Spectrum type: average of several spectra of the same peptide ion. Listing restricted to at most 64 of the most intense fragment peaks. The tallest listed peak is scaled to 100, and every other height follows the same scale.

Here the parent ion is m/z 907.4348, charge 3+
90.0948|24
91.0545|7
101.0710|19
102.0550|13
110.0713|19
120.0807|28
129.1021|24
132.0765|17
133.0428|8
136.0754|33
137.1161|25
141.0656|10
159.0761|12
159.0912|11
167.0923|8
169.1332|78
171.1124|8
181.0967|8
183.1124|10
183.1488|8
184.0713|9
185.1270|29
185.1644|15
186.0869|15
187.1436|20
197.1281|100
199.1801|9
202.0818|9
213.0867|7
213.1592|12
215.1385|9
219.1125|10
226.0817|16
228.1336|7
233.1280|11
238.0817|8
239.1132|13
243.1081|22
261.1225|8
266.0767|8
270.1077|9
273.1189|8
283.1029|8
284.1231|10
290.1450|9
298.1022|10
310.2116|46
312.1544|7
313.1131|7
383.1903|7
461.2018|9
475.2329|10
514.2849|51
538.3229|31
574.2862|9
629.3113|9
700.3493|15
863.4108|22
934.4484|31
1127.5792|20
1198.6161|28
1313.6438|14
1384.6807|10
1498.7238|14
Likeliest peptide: ASNQGEPVILDIN(+0.98)ADAGK(+0.98)AYADTVER(+0.98)
Assignment confidence: 0.25
Runners-up: ASNQ(+0.98)GEPVILDINADAGK(+0.98)AYADTVER(+0.98), probability 0.20; ASNQ(+0.98)GEPVILDIN(+0.98)ADAGK(+0.98)AYADTVER, probability 0.10; ASN(+0.98)QGEPVILDINADAGK(+0.98)AYADTVER(+0.98), probability 0.05; another sequence or form, probability 0.40
These differ only in where the modification sits.
Interpreted peaks under the best match: 159.0761 (b2), 273.1189 (b3), 141.0656 (b2-H2O), 101.0710 (Q immonium), 102.0550 (E immonium), 136.0754 (Y immonium)

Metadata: The material is from Escherichia coli. Fragmentation type: HCD.